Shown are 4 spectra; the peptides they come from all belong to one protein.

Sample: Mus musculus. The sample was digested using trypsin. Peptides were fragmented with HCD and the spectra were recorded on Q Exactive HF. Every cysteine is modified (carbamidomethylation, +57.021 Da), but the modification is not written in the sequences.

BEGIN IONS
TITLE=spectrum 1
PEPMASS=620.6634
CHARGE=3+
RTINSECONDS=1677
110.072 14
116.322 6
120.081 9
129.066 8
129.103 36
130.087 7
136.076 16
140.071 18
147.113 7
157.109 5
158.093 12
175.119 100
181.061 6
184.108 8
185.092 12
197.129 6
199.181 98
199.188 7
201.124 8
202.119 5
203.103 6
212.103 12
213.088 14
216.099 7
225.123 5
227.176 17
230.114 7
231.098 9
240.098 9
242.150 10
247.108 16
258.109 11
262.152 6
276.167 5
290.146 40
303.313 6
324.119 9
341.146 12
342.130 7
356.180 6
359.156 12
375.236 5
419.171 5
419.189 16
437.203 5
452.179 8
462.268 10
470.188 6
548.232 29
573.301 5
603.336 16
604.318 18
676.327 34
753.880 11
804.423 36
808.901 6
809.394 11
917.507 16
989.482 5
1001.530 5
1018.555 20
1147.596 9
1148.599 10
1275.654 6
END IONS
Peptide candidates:
1. LIQTEQETLKKEEDR	confident, 99%
Ion assignments:
m/z 175.119: y1
m/z 290.146: y2
m/z 419.189: y3
m/z 548.232: y4
m/z 676.327: y5
m/z 804.423: y6
m/z 917.507: y7
m/z 1018.555: y8
m/z 1147.596: y9
m/z 1275.654: y10
m/z 227.176: b2
m/z 157.109: y1-H2O
m/z 158.093: y1-NH3
m/z 1001.530: y8-NH3
m/z 808.901: y13-NH3^2
m/z 199.181: a2
m/z 202.119: internal QT-CO
m/z 203.103: internal TE-CO
m/z 212.103: internal QT-H2O
m/z 213.088: internal TE-H2O
m/z 230.114: internal QT
m/z 231.098: internal TE
m/z 240.098: internal EQ-H2O
m/z 242.150: internal IQ
m/z 258.109: internal EQ
m/z 341.146: internal QTE-H2O
m/z 359.156: internal QTE
m/z 1148.599: y9 13C

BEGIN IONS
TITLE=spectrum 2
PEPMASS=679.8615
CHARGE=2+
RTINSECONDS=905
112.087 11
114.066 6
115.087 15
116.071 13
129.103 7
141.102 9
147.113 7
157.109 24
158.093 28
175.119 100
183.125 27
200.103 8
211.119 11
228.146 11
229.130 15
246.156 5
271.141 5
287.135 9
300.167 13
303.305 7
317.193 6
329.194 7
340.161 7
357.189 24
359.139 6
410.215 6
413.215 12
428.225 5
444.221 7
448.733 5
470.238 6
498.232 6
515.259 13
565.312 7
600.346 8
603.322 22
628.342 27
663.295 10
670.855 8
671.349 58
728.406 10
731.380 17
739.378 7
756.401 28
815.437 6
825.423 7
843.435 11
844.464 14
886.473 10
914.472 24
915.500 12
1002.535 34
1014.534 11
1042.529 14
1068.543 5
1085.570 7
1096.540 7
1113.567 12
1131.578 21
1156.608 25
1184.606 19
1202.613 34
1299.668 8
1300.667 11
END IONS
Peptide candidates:
1. RAESALQSAQAAR	confident, 99%
Ion assignments:
m/z 175.119: y1
m/z 246.156: y2
m/z 317.193: y3
m/z 603.322: y6
m/z 731.380: y7
m/z 844.464: y8
m/z 915.500: y9
m/z 1002.535: y10
m/z 1131.578: y11
m/z 1202.613: y12
m/z 228.146: b2
m/z 357.189: b3
m/z 444.221: b4
m/z 515.259: b5
m/z 628.342: b6
m/z 756.401: b7
m/z 843.435: b8
m/z 914.472: b9
m/z 1042.529: b10
m/z 1113.567: b11
m/z 1184.606: b12
m/z 157.109: y1-H2O
m/z 158.093: y1-NH3
m/z 229.130: y2-NH3
m/z 300.167: y3-NH3
m/z 428.225: y4-NH3
m/z 211.119: b2-NH3
m/z 340.161: b3-NH3
m/z 498.232: b5-NH3
m/z 739.378: b7-NH3
m/z 825.423: b8-H2O
m/z 413.215: b8-H2O^2
m/z 448.733: b9-H2O^2
m/z 1096.540: b11-NH3
m/z 329.194: a3
m/z 600.346: a6
m/z 728.406: a7
m/z 815.437: a8
m/z 886.473: a9
m/z 1014.534: a10
m/z 1085.570: a11
m/z 1156.608: a12
m/z 670.855: precursor-H2O^2
m/z 671.349: precursor-NH3^2
m/z 200.103: internal AQ
m/z 271.141: internal AQA
m/z 287.135: internal QSA
m/z 112.087: imm(R-NH3)

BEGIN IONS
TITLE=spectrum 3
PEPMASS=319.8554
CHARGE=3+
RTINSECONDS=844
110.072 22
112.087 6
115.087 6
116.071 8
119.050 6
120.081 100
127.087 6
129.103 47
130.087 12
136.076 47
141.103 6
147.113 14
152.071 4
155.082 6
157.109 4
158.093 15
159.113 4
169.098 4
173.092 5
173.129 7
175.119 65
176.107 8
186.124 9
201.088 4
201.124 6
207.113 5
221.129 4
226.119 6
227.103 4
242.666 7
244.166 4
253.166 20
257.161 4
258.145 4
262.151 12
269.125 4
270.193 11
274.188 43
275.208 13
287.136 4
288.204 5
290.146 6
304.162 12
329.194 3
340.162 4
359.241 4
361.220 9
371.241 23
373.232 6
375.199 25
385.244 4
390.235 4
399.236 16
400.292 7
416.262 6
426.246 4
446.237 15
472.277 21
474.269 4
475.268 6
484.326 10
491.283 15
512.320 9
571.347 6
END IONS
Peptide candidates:
1. LREIAAER	confident, 99%
Ion assignments:
m/z 175.119: y1
m/z 304.162: y2
m/z 375.199: y3
m/z 446.237: y4
m/z 270.193: b2
m/z 399.236: b3
m/z 512.320: b4
m/z 157.109: y1-H2O
m/z 158.093: y1-NH3
m/z 287.136: y2-NH3
m/z 253.166: b2-NH3
m/z 127.087: b2-NH3^2
m/z 371.241: a3
m/z 484.326: a4
m/z 112.087: imm(R-NH3)

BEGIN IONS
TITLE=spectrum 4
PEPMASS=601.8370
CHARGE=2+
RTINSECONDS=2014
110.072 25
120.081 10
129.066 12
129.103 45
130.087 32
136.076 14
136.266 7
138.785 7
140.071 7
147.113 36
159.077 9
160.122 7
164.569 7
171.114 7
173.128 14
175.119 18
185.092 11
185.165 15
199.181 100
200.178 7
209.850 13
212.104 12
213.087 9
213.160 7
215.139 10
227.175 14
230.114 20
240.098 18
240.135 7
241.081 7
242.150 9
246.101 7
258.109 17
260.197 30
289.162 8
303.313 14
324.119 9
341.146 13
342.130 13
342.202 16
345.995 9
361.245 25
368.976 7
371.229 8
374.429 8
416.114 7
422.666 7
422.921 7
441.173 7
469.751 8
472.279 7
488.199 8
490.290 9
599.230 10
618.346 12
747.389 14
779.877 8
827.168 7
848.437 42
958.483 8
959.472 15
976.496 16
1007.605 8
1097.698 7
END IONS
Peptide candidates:
1. LIQTEQETLK	confident, 99%
Ion assignments:
m/z 147.113: y1
m/z 260.197: y2
m/z 361.245: y3
m/z 490.290: y4
m/z 618.346: y5
m/z 747.389: y6
m/z 848.437: y7
m/z 976.496: y8
m/z 227.175: b2
m/z 129.103: y1-H2O
m/z 130.087: y1-NH3
m/z 472.279: y4-H2O
m/z 958.483: y8-H2O
m/z 959.472: y8-NH3
m/z 199.181: a2
m/z 488.199: internal TEQE

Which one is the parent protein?
Ciliary rootlet coiled-coil protein 2 (Crocc2, F6XLV1).